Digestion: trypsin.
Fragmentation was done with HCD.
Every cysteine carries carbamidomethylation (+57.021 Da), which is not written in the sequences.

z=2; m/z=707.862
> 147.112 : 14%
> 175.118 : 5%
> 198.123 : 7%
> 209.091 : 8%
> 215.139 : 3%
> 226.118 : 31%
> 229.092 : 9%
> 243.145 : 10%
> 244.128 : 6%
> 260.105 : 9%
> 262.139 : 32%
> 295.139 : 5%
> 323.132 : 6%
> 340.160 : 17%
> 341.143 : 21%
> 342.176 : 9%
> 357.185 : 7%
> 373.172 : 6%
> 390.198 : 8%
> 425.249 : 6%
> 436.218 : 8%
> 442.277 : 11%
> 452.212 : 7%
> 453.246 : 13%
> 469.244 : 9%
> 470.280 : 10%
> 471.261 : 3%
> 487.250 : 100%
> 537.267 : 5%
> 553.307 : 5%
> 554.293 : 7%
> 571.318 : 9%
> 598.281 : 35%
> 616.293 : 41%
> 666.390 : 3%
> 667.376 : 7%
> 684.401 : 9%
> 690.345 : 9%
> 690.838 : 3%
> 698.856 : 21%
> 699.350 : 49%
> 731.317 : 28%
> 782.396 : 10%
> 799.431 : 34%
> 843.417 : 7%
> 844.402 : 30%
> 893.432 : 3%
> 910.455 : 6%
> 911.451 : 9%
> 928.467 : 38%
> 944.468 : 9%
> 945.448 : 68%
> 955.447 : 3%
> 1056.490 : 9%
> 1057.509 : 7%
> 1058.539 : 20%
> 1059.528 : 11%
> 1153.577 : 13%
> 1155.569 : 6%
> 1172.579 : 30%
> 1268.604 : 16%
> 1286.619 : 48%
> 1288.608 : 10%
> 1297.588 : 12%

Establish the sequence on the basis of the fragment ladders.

The precursor is at m/z 707.862, its charge is 2+, and its neutral mass is 1413.709 Da.

Stepping through the y ions from the C-terminus, beginning from water plus a proton (19.018):
y1 147.112: +128.094 = K
y2 262.139: +115.027 = D
y3 390.198: +128.059 = Q
y4 487.250: +97.052 = P
y5 616.293: +129.043 = perhaps E
y6 731.317: +115.024 = D
y7 844.402: +113.085 = L/I
y8 945.448: +101.046 = T
y9 1058.539: +113.091 = L/I
y10 1172.579: +114.040 = N
y11 1286.619: +114.040 = N
Subtract the last y ion from the whole peptide (MH+): 128.10 = K

b series, read from the N-terminus, beginning at a proton (1.007):
b2 243.145: +242.138 = maybe E + L/I, or K + N; order not shown
b3 357.185: +114.040 = N
b5 571.318: +214.133 = maybe L/I + T; order not shown
b6 684.401: +113.083 = L/I
b7 799.431: +115.030 = D
b8 928.467: +129.036 = perhaps E
b10 1153.577: +225.110 = maybe P + Q; order not shown
b11 1268.604: +115.027 = D
Remaining mass between the last b ion and MH+ - H2O: 128.10 = K

Putting the steps together: KNNLTLD[129.036]PQDK. This is not a full sequence. Mass does not tell L from I, so L stands for either.

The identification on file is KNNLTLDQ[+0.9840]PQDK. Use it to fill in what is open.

129.036 = Q[+0.9840] (calculated 129.043)
Calculated mass 1413.710 Da; observed 1413.709 Da.

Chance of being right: 0.99
Annotation:
| m/z | ion |
|---|---|
| 487.25 | y4 |
| 945.45 | y8 |
| 699.35 | precursor-17(2+) |
| 1286.62 | y11 |
| 616.29 | y5 |
| 928.47 | b8 |
| 598.28 | y5-18 |
| 799.43 | b7 |
| 262.14 | y2 |
| 226.12 | b2-17 |
| 1172.58 | y10 |
| 844.40 | y7 |
| 731.32 | y6 |
| 341.14 | int(PQD) |
| 698.86 | precursor-18(2+) |
| 1058.54 | y9 |
| 340.16 | b3-17 |
| 1268.60 | b11 |
| 147.11 | y1 |
| 1153.58 | b10 |
| 453.25 | b4-17 |
| 243.15 | b2 |
| 782.40 | b7-17 |
| 684.40 | b6 |
| 469.24 | y4-18 |
| 571.32 | b5 |
| 911.45 | b8-17 |
| 342.18 | int(NNL) |
| 229.09 | int(NN) |
| 390.20 | y3 |
| 357.19 | b3 |
| 667.38 | b6-17 |
| 554.29 | b5-17 |
| 244.13 | y2-18 |
| 910.46 | b8-18 |
| 373.17 | y3-17 |
| 553.31 | b5-18 |
| 215.14 | int(LT) |
| 666.39 | b6-18 |